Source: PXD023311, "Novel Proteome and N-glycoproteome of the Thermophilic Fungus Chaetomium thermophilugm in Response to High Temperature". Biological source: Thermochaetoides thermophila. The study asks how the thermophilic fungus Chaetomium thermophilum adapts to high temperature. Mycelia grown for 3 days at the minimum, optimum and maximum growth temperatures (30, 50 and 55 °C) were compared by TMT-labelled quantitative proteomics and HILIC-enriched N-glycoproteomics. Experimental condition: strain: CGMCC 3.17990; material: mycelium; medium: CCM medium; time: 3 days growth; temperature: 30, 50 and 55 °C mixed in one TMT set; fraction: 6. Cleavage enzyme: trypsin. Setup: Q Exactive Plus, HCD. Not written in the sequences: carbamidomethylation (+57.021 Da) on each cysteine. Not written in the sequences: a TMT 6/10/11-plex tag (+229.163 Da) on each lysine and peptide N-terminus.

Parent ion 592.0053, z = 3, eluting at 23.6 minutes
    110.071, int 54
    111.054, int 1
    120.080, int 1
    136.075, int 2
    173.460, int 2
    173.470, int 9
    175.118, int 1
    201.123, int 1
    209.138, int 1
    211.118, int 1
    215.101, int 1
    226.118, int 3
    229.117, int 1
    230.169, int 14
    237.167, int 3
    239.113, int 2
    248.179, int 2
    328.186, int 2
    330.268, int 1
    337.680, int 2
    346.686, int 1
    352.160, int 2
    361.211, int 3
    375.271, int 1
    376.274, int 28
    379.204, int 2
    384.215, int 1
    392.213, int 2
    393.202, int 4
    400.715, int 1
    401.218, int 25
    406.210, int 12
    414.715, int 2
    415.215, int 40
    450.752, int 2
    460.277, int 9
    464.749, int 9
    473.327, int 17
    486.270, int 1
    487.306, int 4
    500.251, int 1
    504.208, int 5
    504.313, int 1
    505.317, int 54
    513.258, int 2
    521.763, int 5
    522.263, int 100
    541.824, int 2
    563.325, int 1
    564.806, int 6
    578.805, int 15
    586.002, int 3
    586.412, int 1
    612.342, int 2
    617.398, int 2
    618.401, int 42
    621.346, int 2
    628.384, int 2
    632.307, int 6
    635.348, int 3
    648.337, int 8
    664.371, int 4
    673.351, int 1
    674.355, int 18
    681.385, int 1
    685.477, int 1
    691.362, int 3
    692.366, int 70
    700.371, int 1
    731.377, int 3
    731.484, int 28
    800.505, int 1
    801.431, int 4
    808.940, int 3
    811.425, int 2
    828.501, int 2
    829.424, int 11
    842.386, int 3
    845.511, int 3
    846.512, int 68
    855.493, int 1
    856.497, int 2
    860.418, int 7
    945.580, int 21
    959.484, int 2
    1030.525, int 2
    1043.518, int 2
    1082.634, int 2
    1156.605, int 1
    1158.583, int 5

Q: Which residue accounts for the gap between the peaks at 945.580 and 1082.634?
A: The gap equals 137.054 and corresponds to histidine (H), which has a residue mass of 137.059.

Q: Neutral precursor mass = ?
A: Taking the proton mass 1.00728 off the m/z and then multiplying by 3 gives 1772.994 Da.

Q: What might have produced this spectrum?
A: {"MVMTHVDLIEK": 0.99}

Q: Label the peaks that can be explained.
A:
ion	m/z
H immonium	110.071
int DL-CO	201.123
int TH-CO	211.118
int VD	215.101
int DL	229.117
cleaved tag	230.169
int TH	239.113
int VDL	328.186
int HVD	352.160
b1	361.211
y1	376.274
b5-H2O++	406.210
b5++	415.215
b2	460.277
b6++	464.749
y2-H2O	487.306
y2	505.317
b7-H2O++	513.258
b7++	522.263
y7++	541.824
a3	563.325
b8++	578.805
p-H2O+++	586.002
y3	618.401
b9++	635.348
a4	664.371
b4-H2O	674.355
b4	692.366
y4	731.484
a5	801.431
y5-H2O	828.501
b5	829.424
y5	846.512
y6	945.580
b7	1043.518
y7	1082.634
b8	1156.605

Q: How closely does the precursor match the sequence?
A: The deviation from the calculated m/z of 592.0051 is +0.4 ppm.

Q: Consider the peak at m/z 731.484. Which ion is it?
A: At m/z 731.484 the ion is y4, which denotes the last 4 residues (LIEK), charge 1+.

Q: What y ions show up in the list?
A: y1, y2, y3, y4, y5, y6 and y7.

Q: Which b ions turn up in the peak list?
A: b1, b2, b4, b5, b6, b7, b8 and b9.